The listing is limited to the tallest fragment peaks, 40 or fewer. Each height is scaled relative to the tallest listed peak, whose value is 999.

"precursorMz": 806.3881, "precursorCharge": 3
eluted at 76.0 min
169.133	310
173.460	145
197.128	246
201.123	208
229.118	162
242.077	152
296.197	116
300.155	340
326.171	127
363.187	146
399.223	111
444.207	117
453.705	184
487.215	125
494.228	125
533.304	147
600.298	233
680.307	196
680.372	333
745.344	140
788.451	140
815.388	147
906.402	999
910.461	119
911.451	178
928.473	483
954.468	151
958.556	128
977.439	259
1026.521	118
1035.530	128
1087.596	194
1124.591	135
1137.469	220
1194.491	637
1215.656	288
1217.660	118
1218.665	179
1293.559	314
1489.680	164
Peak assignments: 363.187 y3, 494.228 y4, 680.307 y5, 906.402 y7, 453.705 y7(2+), 977.439 y8, 1137.469 y9, 1194.491 y10, 1293.559 y11, 1489.680 y13, 745.344 y13(2+), 487.215 b5, 600.298 b6, 815.388 b8, 928.473 b9, 1124.591 b11, 242.077 b3-18, 910.461 b9-18, 911.451 b9-17, 169.133 internal PV-28, 197.128 internal PV, 201.123 internal IS, 296.197 internal PVV
Proposed sequence: DSGLNISQLPVVGC(cam)APEWMSEK - 0.99
PTMs: carbamidomethylation on C14 | Calculated mass: 2416.1403 Da | Precursor mass error: +0.9 ppm | Matched intensity: 67% | Backbone bonds with an ion: 12 of 21 | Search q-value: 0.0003 | Neutral mass: 2416.142 Da

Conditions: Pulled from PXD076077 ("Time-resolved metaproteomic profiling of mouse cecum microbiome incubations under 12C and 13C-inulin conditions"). Protein digestion was performed with trypsin. The mass spectrometer used was Orbitrap Fusion, with HCD as the fragmentation method.